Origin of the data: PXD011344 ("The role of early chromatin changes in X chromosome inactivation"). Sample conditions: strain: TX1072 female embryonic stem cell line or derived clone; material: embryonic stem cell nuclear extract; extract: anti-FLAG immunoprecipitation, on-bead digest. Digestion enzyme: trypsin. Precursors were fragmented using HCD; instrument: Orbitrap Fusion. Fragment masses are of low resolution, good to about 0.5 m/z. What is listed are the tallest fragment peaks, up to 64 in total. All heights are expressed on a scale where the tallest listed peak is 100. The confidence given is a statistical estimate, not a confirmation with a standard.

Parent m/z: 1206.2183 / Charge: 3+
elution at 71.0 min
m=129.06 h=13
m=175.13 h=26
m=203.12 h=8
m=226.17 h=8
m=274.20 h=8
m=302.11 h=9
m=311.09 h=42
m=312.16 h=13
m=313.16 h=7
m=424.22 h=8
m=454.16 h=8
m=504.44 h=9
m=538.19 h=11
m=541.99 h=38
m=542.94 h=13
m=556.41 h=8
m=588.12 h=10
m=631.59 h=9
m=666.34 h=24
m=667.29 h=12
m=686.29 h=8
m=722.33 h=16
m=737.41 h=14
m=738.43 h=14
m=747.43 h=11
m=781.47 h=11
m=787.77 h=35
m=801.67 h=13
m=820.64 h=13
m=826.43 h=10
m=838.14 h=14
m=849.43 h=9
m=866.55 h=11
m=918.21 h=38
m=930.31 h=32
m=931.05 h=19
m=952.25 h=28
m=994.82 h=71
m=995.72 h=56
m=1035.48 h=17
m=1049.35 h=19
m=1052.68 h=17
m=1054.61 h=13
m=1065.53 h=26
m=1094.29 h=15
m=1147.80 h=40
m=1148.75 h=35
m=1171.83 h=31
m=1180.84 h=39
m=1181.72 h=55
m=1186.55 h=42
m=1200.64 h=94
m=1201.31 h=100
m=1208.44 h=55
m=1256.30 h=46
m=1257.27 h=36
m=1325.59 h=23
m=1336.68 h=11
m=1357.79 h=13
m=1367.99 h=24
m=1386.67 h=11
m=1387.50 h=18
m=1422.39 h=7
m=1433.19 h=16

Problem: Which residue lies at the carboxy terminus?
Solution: Arginine (R)

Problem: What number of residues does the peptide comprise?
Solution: Peptide length = 30 residues.

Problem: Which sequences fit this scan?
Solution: [Gln->pyro-Glu]-QAQLNQAEFEDQEDETRVQYEGFRPGMYVR - high, 99%

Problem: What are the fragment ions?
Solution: {"y1": 175.13, "y2": 274.20, "y6": 722.33, "y9^2": 541.99, "y13^2": 801.67, "y16^2": 994.82, "y19^2": 1180.84, "y19^3": 787.77, "y22^3": 918.21, "b3": 311.09, "b4": 424.22, "b5": 538.19, "b6": 666.34, "b7": 737.41, "b8": 866.55, "b8-NH3": 849.43, "b16^2 or y15^2": 930.31, "y9-NH3 or y26^3": 1065.53, "prec-H2O^3": 1200.64, "b6+i": 667.29}

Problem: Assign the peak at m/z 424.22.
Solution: m/z 424.22 is b4: the first 4 residues (QAQL), charge 1+.